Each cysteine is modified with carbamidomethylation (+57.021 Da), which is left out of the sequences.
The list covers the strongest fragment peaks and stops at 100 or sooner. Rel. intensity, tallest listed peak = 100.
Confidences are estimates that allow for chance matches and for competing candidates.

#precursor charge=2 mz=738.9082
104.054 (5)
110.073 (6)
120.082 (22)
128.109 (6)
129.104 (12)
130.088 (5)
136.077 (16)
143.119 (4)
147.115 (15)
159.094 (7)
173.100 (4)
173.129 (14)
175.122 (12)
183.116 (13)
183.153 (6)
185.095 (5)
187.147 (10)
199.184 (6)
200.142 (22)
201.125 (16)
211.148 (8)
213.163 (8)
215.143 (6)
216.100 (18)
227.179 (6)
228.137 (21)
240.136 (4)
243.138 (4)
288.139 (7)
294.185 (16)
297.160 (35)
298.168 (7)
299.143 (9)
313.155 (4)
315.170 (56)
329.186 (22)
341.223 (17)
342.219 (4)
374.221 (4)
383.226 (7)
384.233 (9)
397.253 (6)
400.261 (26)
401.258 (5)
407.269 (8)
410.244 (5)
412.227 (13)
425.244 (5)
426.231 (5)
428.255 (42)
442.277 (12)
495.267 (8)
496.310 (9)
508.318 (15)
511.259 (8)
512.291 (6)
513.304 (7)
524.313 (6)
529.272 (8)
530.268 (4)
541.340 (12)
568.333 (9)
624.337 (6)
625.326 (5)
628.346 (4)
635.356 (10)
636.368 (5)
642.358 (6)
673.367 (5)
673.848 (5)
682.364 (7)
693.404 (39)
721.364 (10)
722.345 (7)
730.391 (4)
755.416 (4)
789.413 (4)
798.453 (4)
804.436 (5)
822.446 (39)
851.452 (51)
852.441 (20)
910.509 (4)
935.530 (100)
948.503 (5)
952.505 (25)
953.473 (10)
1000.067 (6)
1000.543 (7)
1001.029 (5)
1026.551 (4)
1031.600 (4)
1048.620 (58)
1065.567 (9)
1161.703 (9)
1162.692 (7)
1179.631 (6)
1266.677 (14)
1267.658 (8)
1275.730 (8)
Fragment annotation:
175.12 → y1
568.33 → y4
851.45 → y7
426.23 → y7++
952.51 → y8
1179.63 → y10
1266.68 → y11
682.36 → y12++
211.15 → b2
412.23 → b4
625.33 → y11-NH3++
673.37 → y12-H2O++
673.85 → y12-NH3++
183.15 → a2
384.23 → a4
730.39 → prec-NH3++
120.08 → F immonium
Top hit: IPSNLTPADVFFR
Estimated confidence: 0.85
Next best: none of these, probability 0.15
Formula: C69H105N17O19
Calculated monoisotopic mass: 1475.7773 Da
Mass error: +16.6 ppm
Cleavages seen: 8 of 12
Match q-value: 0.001
From protein: Nuclear pore complex protein Nup133 (NUP133, Q8WUM0)
Location: 679-691
Organism: Homo sapiens
Observed mass: 1475.802 Da

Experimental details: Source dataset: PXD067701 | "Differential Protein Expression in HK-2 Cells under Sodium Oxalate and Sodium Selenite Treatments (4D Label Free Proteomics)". This one is from Homo sapiens. Recorded for this sample: strain: HK-2; material: cells; treatment: sodium oxalate. Digested with trypsin. Run on Q Exactive, fragmented with HCD.